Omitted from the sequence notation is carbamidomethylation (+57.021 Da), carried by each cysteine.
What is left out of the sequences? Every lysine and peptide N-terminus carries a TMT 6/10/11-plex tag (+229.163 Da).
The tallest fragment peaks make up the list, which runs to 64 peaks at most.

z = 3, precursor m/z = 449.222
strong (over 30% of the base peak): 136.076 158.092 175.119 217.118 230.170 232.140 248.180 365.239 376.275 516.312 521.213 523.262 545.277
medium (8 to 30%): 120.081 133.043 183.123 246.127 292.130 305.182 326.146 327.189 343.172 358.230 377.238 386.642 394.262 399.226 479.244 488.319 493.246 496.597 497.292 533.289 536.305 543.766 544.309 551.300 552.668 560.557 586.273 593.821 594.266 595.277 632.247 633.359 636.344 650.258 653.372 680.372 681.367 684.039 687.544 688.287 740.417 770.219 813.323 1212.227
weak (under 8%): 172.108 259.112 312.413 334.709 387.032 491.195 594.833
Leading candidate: FRYECEGR
Conf.: 0.99
Not ruled out: nothing close
Modified residues: only the fixed ones
Molecular formula: C55[13C]4H89N16[15N]O17S
Bonds covered: 7 of 7
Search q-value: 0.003
Identified fragments: 120.081 = imm(F) | 133.043 = imm(C(cam)) | 136.076 = imm(Y) | 158.092 = y1-NH3 | 175.119 = y1 | 230.170 = tag ion | 232.140 = y2 | 343.172 = y3-H2O | 377.238 = b1 | 493.246 = b5^2+ | 516.312 = b2-NH3 | 521.213 = y4 | 586.273 = b7^2+ | 632.247 = y5-H2O | 650.258 = y5 | 813.323 = y6

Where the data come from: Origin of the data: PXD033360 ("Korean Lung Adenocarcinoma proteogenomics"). Sample: Homo sapiens. Proteins were digested with trypsin. Spectra were acquired by HCD fragmentation; the instrument was Q Exactive.